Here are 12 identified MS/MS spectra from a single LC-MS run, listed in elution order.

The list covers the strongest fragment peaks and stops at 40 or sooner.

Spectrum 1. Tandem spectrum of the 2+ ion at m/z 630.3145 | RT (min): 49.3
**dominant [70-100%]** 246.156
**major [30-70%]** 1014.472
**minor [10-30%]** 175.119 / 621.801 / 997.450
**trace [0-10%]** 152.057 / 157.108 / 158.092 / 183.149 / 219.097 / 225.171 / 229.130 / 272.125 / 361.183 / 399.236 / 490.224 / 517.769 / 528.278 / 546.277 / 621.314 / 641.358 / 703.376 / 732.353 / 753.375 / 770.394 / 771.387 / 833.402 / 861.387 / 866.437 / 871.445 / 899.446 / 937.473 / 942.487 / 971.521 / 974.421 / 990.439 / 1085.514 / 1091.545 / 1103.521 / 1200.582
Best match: RLEELEEDAR (confident)
Precursor mass error: -0.7 ppm; Source protein: Phosphoadenosine phosphosulfate reductase (SPO2652, Q5LQ44); Taxon: Ruegeria pomeroyi
Fragment ions: 157.108: y1-H2O, 158.092: y1-NH3, 175.119: y1, 229.130: y2-NH3, 246.156: y2, 361.183: y3, 399.236: b3, 490.224: y4, 528.278: b4, 621.314: precursor-H2O++, 621.801: precursor-NH3++, 641.358: b5, 732.353: y6, 753.375: b6-NH3, 861.387: y7, 899.446: b7, 990.439: y8, 997.450: b8-NH3, 1014.472: b8, 1085.514: b9, 1103.521: y9

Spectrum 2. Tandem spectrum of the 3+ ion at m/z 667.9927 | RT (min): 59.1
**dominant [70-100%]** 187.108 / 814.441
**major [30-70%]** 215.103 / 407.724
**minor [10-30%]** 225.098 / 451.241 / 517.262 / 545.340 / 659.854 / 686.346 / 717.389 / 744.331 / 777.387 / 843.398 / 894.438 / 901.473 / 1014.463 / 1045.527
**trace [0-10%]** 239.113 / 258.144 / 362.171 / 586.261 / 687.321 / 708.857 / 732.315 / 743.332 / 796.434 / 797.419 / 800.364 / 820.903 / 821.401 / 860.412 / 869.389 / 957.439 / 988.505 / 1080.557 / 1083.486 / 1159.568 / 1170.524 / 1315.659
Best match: DVFSHTGVNGSSPGDRIEK (confident)
Precursor mass error: +0.5 ppm; Source protein: PaxA, putative (SPO0227, Q5LX13); Taxon: Ruegeria pomeroyi
Fragment ions: 187.108: a2, 215.103: b2, 225.098: internal-SH, 239.113: internal-HT, 258.144: y2-H2O, 362.171: b3, 407.724: y7++, 451.241: y8++, 545.340: y4, 586.261: b5, 708.857: y14++, 717.389: y6, 744.331: b7, 777.387: y15++, 796.434: y7-H2O, 797.419: y7-NH3, 814.441: y7, 820.903: y16++, 821.401: y16++ iso1, 843.398: b8, 894.438: y17++, 901.473: y8, 957.439: b9, 988.505: y9, 1014.463: b10, 1045.527: y10, 1083.486: b11-H2O, 1159.568: y11, 1170.524: b12-H2O, 1315.659: y13

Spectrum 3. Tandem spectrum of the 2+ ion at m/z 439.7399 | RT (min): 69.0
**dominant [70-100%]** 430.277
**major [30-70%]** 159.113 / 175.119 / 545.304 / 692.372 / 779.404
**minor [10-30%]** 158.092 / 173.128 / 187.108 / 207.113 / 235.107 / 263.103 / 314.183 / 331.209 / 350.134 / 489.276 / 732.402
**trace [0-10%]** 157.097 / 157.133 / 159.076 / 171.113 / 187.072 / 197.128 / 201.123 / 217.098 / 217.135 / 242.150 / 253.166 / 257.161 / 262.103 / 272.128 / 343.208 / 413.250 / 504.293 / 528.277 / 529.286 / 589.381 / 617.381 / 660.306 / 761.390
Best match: VSFDVGVR (confident)
Precursor mass error: -0.6 ppm; Source protein: Ornithine carbamoyltransferase (argF, Q5LUT9); Taxon: Ruegeria pomeroyi
Fragment ions: 157.097: internal-VG, 158.092: y1-NH3, 159.113: a2, 175.119: y1, 187.108: b2, 207.113: internal-SF-CO, 217.098: internal-SF-H2O, 235.107: internal-SF, 257.161: y2-NH3, 263.103: internal-FD, 314.183: y3-NH3, 331.209: y3, 350.134: internal-SFD, 413.250: y4-NH3, 430.277: y4, 528.277: y5-NH3, 545.304: y5, 692.372: y6, 761.390: y7-H2O, 779.404: y7

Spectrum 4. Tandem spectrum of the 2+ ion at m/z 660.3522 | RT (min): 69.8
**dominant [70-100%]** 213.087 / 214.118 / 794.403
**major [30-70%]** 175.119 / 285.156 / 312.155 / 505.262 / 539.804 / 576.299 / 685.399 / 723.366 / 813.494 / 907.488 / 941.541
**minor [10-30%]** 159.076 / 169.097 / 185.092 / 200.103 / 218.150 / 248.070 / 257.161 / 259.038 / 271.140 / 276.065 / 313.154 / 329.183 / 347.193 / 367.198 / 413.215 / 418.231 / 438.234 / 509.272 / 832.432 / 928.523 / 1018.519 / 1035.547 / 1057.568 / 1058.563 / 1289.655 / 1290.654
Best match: AAAAQLAFASAEAK (confident)
Precursor mass error: +1.3 ppm; Source protein: Gamma-glutamyl phosphate reductase (proA, Q5LRY6); Taxon: Ruegeria pomeroyi
Fragment ions: 159.076: internal-AS, 200.103: internal-AQ, 214.118: b3, 218.150: y2, 257.161: a4, 271.140: internal-AAQ, 285.156: b4, 329.183: y3-H2O, 347.193: y3, 413.215: b5, 418.231: y4, 505.262: y5, 509.272: b6-NH3, 576.299: y6, 723.366: y7, 794.403: y8, 907.488: y9, 1018.519: y10-NH3, 1035.547: y10
Probable second peptide in the scan: DC[Carbamidomethyl]PDVVTMEDKPSQVVR, 3+, precursor 658.98. Ions: 175.119: y1, 276.065: b2, 685.399: y6, 813.494: y7, 928.523: y8, 1057.568: y9, 1289.655: y11

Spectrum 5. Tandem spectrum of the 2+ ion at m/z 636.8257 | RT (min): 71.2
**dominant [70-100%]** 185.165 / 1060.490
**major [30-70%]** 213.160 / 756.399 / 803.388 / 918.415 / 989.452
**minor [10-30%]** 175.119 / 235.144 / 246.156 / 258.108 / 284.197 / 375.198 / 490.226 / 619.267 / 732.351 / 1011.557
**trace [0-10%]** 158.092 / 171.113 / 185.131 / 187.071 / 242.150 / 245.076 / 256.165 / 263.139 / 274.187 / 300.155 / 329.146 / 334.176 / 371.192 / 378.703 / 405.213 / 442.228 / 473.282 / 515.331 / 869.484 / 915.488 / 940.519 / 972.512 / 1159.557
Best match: LVAADALEDEAR (confident)
Precursor mass error: +0.9 ppm; Source protein: Enoyl-CoA hydratase/isomerase family protein (SPOA0404, Q5LKH7); Taxon: Ruegeria pomeroyi
Fragment ions: 158.092: y1-NH3, 171.113: internal-VA, 175.119: y1, 185.165: a2, 187.071: internal-AD, 213.160: b2, 242.150: internal-VAA, 245.076: internal-ED, 246.156: y2, 258.108: internal-AAD, 284.197: b3, 300.155: internal-DAL, 329.146: internal-AADA, 371.192: internal-ADAL, 375.198: y3, 490.226: y4, 619.267: y5, 732.351: y6, 803.388: y7, 918.415: y8, 989.452: y9, 1060.490: y10, 1159.557: y11

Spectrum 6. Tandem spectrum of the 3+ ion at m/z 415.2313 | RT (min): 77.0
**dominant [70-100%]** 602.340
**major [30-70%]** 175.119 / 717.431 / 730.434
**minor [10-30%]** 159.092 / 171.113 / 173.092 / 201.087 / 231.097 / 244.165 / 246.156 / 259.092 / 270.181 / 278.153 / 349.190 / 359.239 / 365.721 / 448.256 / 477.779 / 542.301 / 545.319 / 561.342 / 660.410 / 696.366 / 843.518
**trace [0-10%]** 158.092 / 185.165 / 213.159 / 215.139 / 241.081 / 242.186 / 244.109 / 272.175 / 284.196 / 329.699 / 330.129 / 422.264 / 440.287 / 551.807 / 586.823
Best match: AAEELKGWLAR (confident)
Precursor mass error: -0.0 ppm; Source protein: Carbamoyl phosphate synthase small chain (carA, Q5LTN6); Taxon: Ruegeria pomeroyi
Fragment ions: 158.092: y1-NH3, 159.092: imm. W, 173.092: internal-AE-CO, 175.119: y1, 201.087: internal-AE, 231.097: internal-EE-CO, 241.081: internal-EE-H2O, 242.186: internal-LK, 244.109: internal-GW, 246.156: y2, 259.092: internal-EE, 330.129: internal-AEE, 359.239: y3, 365.721: y6++, 422.264: y7++, 477.779: y8-H2O++, 542.301: y9-H2O++, 545.319: y4, 586.823: y10++, 602.340: y5, 730.434: y6, 843.518: y7

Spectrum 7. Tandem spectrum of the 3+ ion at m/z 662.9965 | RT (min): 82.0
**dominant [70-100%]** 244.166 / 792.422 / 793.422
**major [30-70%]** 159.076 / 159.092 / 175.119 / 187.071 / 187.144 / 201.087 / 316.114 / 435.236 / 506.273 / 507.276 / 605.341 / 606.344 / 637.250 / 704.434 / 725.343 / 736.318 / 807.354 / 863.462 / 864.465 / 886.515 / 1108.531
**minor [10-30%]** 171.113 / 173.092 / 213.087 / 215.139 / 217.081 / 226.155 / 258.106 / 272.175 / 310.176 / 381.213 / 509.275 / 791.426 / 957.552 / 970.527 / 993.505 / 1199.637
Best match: HANPC[Carbamidomethyl]GVALGATLSEAYQK (probable)
Precursor mass error: +2.4 ppm; Source protein: Bifunctional purine biosynthesis protein PurH (purH, Q5LN38); Taxon: Ruegeria pomeroyi
Fragment ions: 509.275: y4, 637.250: b6, 725.343: y6, 736.318: b7, 807.354: b8
Probable second peptide in the scan: ADAEEC[Carbamidomethyl]LTQEHPLLAYK, 3+, precursor 663.32. Ions: 187.071: b2, 258.106: b3, 310.176: y2, 381.213: y3, 704.434: y6, 970.527: y8, 1199.637: y10

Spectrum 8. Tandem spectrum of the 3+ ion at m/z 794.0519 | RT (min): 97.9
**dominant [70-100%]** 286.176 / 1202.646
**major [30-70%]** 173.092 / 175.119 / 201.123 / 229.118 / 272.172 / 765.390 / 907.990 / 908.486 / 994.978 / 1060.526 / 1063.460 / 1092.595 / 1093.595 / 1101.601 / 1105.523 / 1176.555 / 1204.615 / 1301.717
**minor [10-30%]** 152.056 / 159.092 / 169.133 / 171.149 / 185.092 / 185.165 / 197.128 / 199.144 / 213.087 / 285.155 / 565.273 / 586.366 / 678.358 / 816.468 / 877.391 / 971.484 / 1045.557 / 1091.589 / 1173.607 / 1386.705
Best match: HVEAQLSPDAGVIWDNDLEGSK (probable)
Precursor mass error: -0.2 ppm; Source protein: Peptidase, M20/M25/M40 family (SPO2597, Q5LQ96); Taxon: Ruegeria pomeroyi
Fragment ions: 159.092: imm. W, 565.273: b5, 678.358: b6, 765.390: b7, 877.391: y8, 1105.523: b11, 1176.555: y10

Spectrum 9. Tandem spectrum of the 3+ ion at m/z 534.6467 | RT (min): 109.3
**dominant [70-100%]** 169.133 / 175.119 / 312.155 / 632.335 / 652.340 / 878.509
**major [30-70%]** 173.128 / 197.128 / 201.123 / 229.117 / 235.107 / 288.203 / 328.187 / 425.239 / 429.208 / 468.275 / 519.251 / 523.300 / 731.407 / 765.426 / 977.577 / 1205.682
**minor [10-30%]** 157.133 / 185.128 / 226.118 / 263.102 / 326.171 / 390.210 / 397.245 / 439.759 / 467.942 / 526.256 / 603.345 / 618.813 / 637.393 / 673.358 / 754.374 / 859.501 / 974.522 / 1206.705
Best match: LSPVDLVLIEGYKR (confident)
Precursor mass error: -0.4 ppm; Source protein: Molybdopterin-guanine dinucleotide biosynthesis protein B (mobB, Q5LX90); Taxon: Ruegeria pomeroyi
Fragment ions: 173.128: a2, 175.119: y1, 201.123: b2, 312.155: internal-PVD, 328.187: internal-VDL, 397.245: b4, 425.239: internal-PVDL, 439.759: y7++, 467.942: y12+++, 468.275: y12+++ iso1, 523.300: y4, 603.345: y10++, 637.393: internal-PVDLVL, 652.340: y5, 765.426: y6, 878.509: y7, 977.577: y8, 1205.682: y10
Probable second peptide in the scan: KNDAPLDFDFDKVLEQSR, 4+, precursor 535.02. Ions: 390.210: y3, 429.208: b4, 519.251: y4, 632.335: y5, 731.407: y6, 754.374: b7, 859.501: y7, 974.522: y8

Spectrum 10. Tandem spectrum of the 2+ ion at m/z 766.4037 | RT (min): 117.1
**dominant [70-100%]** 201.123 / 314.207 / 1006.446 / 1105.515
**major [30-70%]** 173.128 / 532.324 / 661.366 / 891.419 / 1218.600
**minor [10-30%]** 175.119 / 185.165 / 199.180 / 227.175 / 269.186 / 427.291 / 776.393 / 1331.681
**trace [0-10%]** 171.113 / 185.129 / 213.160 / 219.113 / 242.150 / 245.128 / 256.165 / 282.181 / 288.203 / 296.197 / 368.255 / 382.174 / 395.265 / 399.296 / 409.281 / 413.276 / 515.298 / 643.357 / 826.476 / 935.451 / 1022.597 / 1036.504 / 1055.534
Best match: SLLLVDDDEPFLR (confident)
Precursor mass error: -0.1 ppm; Source protein: Photosynthetic apparatus regulatory protein RegA (regA, A0A5C6); Taxon: Ruegeria pomeroyi
Fragment ions: 173.128: a2, 175.119: y1, 185.165: internal-LV-CO, 199.180: internal-LL-CO, 201.123: b2, 213.160: internal-LV, 227.175: internal-LL, 245.128: internal-PF, 288.203: y2, 296.197: b3-H2O, 314.207: b3, 399.296: a4, 409.281: b4-H2O, 427.291: b4, 515.298: y4-NH3, 532.324: y4, 643.357: y5-H2O, 661.366: y5, 776.393: y6, 891.419: y7, 1006.446: y8, 1105.515: y9, 1218.600: y10, 1331.681: y11

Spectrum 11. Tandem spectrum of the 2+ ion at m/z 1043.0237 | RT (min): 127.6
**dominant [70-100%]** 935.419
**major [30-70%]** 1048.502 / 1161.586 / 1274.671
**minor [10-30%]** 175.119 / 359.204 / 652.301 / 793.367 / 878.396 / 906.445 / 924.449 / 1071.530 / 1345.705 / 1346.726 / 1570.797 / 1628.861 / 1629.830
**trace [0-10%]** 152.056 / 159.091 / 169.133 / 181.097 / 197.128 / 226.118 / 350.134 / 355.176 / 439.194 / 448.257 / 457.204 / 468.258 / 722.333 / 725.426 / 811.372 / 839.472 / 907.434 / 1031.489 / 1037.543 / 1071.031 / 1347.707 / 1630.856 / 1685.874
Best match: TGGPSGPWAILIGPEGGFSER (confident)
Precursor mass error: +0.1 ppm; Source protein: Ribosomal RNA small subunit methyltransferase E (SPO3629, Q5LMD5); Taxon: Ruegeria pomeroyi
Fragment ions: 159.091: imm. W, 175.119: y1, 355.176: internal-PWA, 439.194: b6-H2O, 457.204: b6, 468.258: internal-PWAI, 652.301: y6, 722.333: b8-H2O, 793.367: b9-H2O, 811.372: b9, 878.396: y8, 906.445: b10-H2O, 924.449: b10, 935.419: y9, 1031.489: y10-NH3, 1037.543: b11, 1048.502: y10, 1161.586: y11, 1274.671: y12, 1345.705: y13, 1685.874: y16

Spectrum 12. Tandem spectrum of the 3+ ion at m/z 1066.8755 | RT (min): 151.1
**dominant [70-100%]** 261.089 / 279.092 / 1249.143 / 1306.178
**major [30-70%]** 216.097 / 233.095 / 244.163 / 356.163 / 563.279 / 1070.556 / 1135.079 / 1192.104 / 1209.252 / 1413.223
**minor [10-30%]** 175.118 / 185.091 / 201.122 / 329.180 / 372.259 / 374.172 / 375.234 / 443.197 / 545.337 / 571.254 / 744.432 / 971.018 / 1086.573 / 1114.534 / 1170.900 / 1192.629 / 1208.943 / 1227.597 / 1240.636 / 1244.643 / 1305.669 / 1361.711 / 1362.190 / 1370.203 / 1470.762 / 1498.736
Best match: EMLSQIDLEAEAEQLRADLAEATGELKPK (probable)
Precursor mass error: -2.5 ppm; Source protein: DNA-directed RNA polymerase subunit beta' (rpoC, Q5LMQ6); Taxon: Ruegeria pomeroyi
Fragment ions: 201.122: internal-LS, 216.097: internal-SQ, 233.095: a2, 244.163: y2, 261.089: b2, 329.180: internal-LSQ, 356.163: b3-H2O, 372.259: y3, 374.172: b3, 443.197: b4-H2O, 571.254: b5-H2O, 1070.556: y20++, 1135.079: y21++, 1240.636: y23-NH3++, 1249.143: y23++, 1305.669: y24++, 1306.178: y24++ iso1, 1413.223: y26++

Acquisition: The study's record names Alteromonas macleodii and Ruegeria pomeroyi DSS-3. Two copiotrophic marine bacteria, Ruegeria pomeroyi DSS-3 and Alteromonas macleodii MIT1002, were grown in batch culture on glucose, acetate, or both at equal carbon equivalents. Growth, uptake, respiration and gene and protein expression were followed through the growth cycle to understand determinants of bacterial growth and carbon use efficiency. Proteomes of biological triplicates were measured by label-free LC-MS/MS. The protease here was trypsin. Instrument for these spectra: Orbitrap Fusion.